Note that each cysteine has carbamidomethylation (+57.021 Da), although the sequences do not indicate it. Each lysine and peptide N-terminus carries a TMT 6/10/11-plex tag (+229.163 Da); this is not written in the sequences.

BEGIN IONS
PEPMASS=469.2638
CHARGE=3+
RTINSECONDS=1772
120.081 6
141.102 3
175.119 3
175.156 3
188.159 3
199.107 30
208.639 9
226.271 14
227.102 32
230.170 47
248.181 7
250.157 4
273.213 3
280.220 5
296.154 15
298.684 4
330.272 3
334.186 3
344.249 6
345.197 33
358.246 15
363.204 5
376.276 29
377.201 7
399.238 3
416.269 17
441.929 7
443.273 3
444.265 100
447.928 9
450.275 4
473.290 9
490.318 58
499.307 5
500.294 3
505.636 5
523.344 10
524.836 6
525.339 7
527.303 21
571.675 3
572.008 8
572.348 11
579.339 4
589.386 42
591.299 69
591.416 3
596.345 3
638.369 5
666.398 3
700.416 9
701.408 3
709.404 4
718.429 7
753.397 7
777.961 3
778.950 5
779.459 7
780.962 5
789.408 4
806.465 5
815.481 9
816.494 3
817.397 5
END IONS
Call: DVM(ox)PEVNK (0.99)
Mods: oxidation on M3
Molecular formula: C55[13C]8H106N12[15N]2O19S
Theoretical neutral mass: 1404.7688 Da
Matched intensity: 69%
Protein: Glucose-6-phosphate isomerase (GPI, P06744)
Residues: 117-124
Order not shown by the fragments: none
Fragment annotation: int. PE-CO 199.107; int. PE 227.102; whole tag 230.170; b1 345.197; y1 376.276; y5-H2O++ 399.238; a2 416.269; b2 444.265; p-CH4SO+++ 447.928; y2-NH3 473.290; y2 490.318; b3-CH4SO 527.303; y3 589.386; b3 591.299; y4-H2O 700.416; y4-NH3 701.408; y4 718.429; b5-CH4SO 753.397; y5 815.481; b5 817.397

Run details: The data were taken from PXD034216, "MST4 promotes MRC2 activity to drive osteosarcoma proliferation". The sample was prepared from Homo sapiens. Sample conditions: strain: SaOS-2; material: osteosarcoma cells; tmt mix: MST4 overexpression and empty vector control, three replicates each. Proteolysis was carried out with trypsin. Instrument and fragmentation method: Orbitrap Fusion, HCD.